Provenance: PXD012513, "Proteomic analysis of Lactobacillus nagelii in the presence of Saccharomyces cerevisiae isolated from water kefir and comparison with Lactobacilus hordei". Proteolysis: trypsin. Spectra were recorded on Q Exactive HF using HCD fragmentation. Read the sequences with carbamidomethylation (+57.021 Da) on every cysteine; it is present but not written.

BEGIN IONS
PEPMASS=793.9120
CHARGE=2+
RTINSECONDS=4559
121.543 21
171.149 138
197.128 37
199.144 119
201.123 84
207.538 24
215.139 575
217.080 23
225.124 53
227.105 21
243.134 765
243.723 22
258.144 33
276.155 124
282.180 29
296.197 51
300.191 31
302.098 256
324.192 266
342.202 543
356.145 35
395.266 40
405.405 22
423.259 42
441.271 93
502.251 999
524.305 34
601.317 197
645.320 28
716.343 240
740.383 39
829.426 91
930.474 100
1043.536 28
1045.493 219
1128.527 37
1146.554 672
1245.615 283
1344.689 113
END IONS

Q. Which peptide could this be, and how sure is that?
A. EIVVTDTIDVPEEK
Match confidence: 99%
Also possible: n/a

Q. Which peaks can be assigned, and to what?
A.
- 171.15: int. VV-CO
- 197.13: int. VP
- 199.14: int. VV
- 201.12: int. VT
- 215.14: a2
- 217.08: int. TD
- 225.12: b2-H2O
- 227.11: int. PE
- 243.13: b2
- 258.14: y2-H2O
- 276.16: y2
- 282.18: int. VVT-H2O
- 300.19: int. VVT
- 324.19: b3-H2O
- 342.20: b3
- 356.15: int. PEE
- 423.26: b4-H2O
- 441.27: b4
- 502.25: y4
- 524.31: b5-H2O
- 601.32: y5
- 716.34: y6
- 740.38: b7-H2O
- 829.43: y7
- 930.47: y8
- 1045.49: y9
- 1128.53: y10-H2O
- 1146.55: y10
- 1245.62: y11
- 1344.69: y12

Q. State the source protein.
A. Ribose-phosphate pyrophosphokinase (prs, A0A3Q8C8F5, Liquorilactobacillus hordei), residues 271 to 284.

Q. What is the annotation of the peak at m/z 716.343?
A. Ion y6 is the peak at m/z 716.343: the last 6 residues (DVPEEK), charge 1+.